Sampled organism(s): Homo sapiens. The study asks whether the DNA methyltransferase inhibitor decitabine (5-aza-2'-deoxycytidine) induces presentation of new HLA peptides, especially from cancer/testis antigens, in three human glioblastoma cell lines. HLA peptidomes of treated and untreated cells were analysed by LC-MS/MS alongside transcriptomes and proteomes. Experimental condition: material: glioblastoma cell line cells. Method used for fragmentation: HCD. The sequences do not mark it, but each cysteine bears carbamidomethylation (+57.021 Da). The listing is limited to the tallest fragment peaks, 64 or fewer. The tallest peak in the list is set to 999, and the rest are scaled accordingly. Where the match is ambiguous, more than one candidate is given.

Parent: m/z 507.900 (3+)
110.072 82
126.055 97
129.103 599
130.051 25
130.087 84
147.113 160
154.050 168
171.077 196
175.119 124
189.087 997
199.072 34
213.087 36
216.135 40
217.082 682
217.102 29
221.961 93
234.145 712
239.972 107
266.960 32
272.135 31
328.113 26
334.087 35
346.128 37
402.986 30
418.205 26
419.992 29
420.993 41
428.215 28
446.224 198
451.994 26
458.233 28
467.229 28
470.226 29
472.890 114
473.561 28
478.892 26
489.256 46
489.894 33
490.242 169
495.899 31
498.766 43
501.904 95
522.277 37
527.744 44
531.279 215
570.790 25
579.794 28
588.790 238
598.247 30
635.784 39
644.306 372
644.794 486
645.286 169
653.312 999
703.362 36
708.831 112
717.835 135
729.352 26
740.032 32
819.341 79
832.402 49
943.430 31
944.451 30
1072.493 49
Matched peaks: 147.113 (y1 +K), 234.145 (y2 +S), 446.224 (y4 +PD), 703.362 (y6 +EK), 832.402 (y7 +E), 531.279 (y9++ +TK), 588.790 (y10++ +N(+0.98)), 653.312 (y11++ +E), 717.835 (y12++ +E), 478.892 (y12+++), 217.082 (b2 +SE), 346.128 (b3 +E), 819.341 (b7), 129.103 (y1-H2O), 130.087 (y1-NH3), 216.135 (y2-H2O), 428.215 (y4-H2O), 522.277 (y9-H2O++), 579.794 (y10-H2O++), 644.306 (y11-H2O++), 644.794 (y11-NH3++), 708.831 (y12-H2O++), 199.072 (b2-H2O), 328.113 (b3-H2O), 635.784 (b11-H2O++), 189.087 (a2), 501.904 (p-H2O+++), 213.087 (internal PD), 470.226 (internal EKPD)
Best hit: SEEN(+0.98)TKEEKPDSK - 90%
Monoisotopic mass: 1520.6842 Da; Intensity explained: 76%; Backbone bonds with an ion: 9 of 12; Order not fixed by the main ion series: T5-K6, E8-K9, P10-D11